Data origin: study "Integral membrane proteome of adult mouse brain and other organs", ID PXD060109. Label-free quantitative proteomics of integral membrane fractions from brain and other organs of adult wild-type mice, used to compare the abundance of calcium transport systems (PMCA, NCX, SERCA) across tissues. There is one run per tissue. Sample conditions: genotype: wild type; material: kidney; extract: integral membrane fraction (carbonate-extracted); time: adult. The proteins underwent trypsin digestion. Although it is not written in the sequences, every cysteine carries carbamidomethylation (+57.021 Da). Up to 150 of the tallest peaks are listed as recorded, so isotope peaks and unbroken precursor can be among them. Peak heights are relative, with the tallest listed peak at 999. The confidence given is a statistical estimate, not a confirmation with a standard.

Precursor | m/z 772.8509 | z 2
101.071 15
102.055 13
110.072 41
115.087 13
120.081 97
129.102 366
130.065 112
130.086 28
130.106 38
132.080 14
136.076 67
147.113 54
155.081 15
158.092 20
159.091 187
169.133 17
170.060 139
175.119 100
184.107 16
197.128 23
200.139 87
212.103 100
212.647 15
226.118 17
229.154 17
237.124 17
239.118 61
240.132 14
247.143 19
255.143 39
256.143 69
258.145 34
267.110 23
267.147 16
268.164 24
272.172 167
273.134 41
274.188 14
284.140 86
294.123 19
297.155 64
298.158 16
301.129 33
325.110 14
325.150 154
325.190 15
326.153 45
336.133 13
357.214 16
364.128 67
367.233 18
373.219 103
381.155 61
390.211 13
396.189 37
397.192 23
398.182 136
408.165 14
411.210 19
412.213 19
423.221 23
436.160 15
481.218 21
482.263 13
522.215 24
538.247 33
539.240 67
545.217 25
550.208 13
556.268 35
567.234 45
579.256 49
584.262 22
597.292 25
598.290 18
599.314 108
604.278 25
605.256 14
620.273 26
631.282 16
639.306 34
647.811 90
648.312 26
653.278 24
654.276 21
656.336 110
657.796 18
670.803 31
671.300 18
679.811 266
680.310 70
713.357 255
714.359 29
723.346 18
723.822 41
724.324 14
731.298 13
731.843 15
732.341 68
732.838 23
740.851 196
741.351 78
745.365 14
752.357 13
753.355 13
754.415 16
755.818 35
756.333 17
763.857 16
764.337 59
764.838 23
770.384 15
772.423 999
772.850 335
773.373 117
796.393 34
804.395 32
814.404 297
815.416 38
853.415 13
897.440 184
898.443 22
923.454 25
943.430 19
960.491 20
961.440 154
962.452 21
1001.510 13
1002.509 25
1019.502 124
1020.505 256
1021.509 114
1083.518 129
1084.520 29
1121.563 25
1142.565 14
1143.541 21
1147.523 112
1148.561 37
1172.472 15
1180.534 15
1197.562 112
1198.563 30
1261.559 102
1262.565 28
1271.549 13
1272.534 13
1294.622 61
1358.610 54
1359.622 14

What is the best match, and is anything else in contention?
WPNWM(ox)TGGPETPR
Reliability: 99%

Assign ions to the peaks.
102.055 (imm(E)), 155.081 (internal-GP), 158.092 (y1-NH3), 159.091 (imm(W)), 175.119 (y1), 184.107 (internal-PN-CO), 212.103 (internal-PN), 255.143 (y2-NH3), 256.143 (a2), 272.172 (y2), 273.134 (internal-NW-CO), 284.140 (b2), 301.129 (internal-NW), 373.219 (y3), 381.155 (b3-NH3), 398.182 (b3), 545.217 (internal-PNWM(ox)), 556.268 (a4), 567.234 (b4-NH3), 584.262 (b4), 599.314 (y5), 631.282 (y11 2+), 639.306 (y6-NH3), 647.811 (y12-CH4SO 2+), 648.312 (y12-CH4SO 2+ 13C), 656.336 (y6), 670.803 (y12-H2O 2+), 671.300 (y12-H2O 2+ 13C), 679.811 (y12 2+), 680.310 (y12 2+ 13C), 713.357 (y7), 714.359 (y7 13C), 731.298 (b5), 740.851 (precursor-CH4SO 2+), 741.351 (precursor-CH4SO 2+ 13C), 764.337 (precursor-NH3 2+), 764.838 (precursor-NH3 2+ 13C), 772.850 (precursor 2+), 796.393 (y8-H2O), 814.404 (y8), 897.440 (y9-CH4SO), 898.443 (y9-CH4SO 13C), 943.430 (y9-H2O), 961.440 (y9), 962.452 (y9 13C), 1083.518 (y10-CH4SO), 1084.520 (y10-CH4SO 13C), 1147.523 (y10), 1172.472 (b10), 1197.562 (y11-CH4SO), 1198.563 (y11-CH4SO 13C), 1261.559 (y11), 1262.565 (y11 13C), 1294.622 (y12-CH4SO), 1358.610 (y12), 1359.622 (y12 13C)